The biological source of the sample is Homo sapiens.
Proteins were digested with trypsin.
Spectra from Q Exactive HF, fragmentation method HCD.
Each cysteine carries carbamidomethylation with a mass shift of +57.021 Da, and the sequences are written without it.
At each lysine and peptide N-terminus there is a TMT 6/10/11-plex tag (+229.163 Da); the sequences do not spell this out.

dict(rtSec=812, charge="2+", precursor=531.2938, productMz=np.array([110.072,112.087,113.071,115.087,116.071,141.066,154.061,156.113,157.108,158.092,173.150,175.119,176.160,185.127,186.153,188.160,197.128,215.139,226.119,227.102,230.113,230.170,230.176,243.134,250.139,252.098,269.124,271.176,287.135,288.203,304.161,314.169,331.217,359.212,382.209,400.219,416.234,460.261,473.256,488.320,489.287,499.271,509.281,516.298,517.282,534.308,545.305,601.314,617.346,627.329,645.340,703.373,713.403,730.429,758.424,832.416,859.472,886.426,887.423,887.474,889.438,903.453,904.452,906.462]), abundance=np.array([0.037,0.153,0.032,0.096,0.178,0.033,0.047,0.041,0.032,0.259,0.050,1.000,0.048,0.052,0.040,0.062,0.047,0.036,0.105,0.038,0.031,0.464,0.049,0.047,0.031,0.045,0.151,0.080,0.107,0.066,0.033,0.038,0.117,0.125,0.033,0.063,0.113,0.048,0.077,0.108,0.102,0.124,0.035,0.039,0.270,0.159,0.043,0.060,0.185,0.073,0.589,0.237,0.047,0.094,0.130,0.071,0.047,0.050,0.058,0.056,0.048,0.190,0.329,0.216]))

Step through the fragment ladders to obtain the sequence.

Precursor record: m/z 531.2938 | charge 2+ | neutral mass 1060.573 Da.

y series (read from the C-terminus; start 19.018, water plus a proton):
y1 175.119: +156.101 = R
y2 304.161: +129.042 = E
y4 545.305: +241.144 = possibly L/I + Q (order not shown)
y6 703.373: +158.068 = possibly A + S, or G + T (order not shown)
Interval from the last y ion to the full peptide (MH+): 358.21 = E with the terminal +229.16

Reading the b ions from the N-terminus, with a proton (1.007) as the start:
b1 359.212: +358.205 = E with the terminal +229.16
b2 416.234: +57.022 = G
b3 517.282: +101.048 = T
b4 645.340: +128.058 = Q
b5 758.424: +113.084 = L/I
b6 887.474: +129.050 = E
Step from the final b ion to the whole peptide (MH+ - H2O): 156.10 = R

The matching sequence is EGTQLER, which has a calculated mass of 1060.572 Da. The steps do not tell L from I, so the letters chosen there are not shown by the ladders.

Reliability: 0.99
Fragment annotation: [(112.087, "imm(R-17)"), (157.108, "y1-18"), (158.092, "y1-17"), (175.119, "y1"), (215.139, "int LE-28"), (230.113, "int TQ"), (230.170, "cleaved tag"), (243.134, "int LE"), (287.135, "y2-17"), (304.161, "y2"), (331.217, "a1"), (359.212, "b1"), (400.219, "y3-17"), (416.234, "b2"), (489.287, "a3"), (499.271, "b3-18"), (517.282, "b3"), (545.305, "y4"), (617.346, "a4"), (627.329, "b4-18"), (645.340, "b4"), (703.373, "y6"), (730.429, "a5"), (758.424, "b5"), (859.472, "a6"), (887.474, "b6")]